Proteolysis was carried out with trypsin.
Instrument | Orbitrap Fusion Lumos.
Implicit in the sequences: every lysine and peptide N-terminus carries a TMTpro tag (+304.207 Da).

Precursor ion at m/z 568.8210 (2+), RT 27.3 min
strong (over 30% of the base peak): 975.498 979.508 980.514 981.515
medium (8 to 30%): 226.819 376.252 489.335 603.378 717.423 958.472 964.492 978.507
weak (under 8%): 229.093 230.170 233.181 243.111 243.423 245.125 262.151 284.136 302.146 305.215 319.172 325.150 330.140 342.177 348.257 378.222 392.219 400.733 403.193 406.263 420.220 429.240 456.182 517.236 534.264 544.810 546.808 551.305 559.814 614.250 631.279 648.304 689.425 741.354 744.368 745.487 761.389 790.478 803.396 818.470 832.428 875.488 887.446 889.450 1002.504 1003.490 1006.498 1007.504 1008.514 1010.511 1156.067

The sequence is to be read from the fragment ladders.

Precursor: m/z 568.8210; charge: 2+; neutral mass: 1135.627 Da.

y ladder from the C-terminus, baseline water + proton = 19.018:
y2 262.151: +243.133 = tentatively R + S, order unknown
y3 319.172: +57.021 = G
y4 420.220: +101.048 = T
y5 534.264: +114.044 = N
y6 648.304: +114.040 = N
y7 761.389: +113.085 = L/I
Delta mass, final y ion to intact peptide (MH+): 375.25 = A with the terminal +304.21

b ladder as read from the N-terminus, with a proton (1.007) as the base:
b1 376.252: +375.245 = A with the terminal +304.21
b2 489.335: +113.083 = L/I
b3 603.378: +114.043 = N
b4 717.423: +114.045 = N
b5 818.470: +101.047 = T
b6 875.488: +57.018 = G
Gap from the last b ion to MH+ - H2O: 243.14 = tentatively R + S, order unknown

That gives ALNNTG[gap 243.133]; these steps do not settle the rest. Leu and Ile weigh the same, so both are written L.

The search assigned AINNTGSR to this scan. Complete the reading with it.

SR accounts for the 243.133 gap (calc. 243.133).
Peptide mass: 1135.627 Da (calculated).

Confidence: 0.99
Fragment annotation:
* 376.252 = b1
* 603.378 = b3
* 489.335 = b2
* 717.423 = b4
* 631.279 = y6-NH3
* 761.389 = y7
* 559.814 = prec-H2O^2+
* 648.304 = y6
* 302.146 = y3-NH3
* 517.236 = y5-NH3
* 420.220 = y4
* 319.172 = y3
* 403.193 = y4-NH3
* 245.125 = y2-NH3
* 305.215 = whole tag
* 534.264 = y5
* 348.257 = a1
* 875.488 = b6
* 818.470 = b5
* 689.425 = a4
* 330.140 = int. NNT
* 262.151 = y2
* 744.368 = y7-NH3
* 790.478 = a5
* 342.177 = int. INN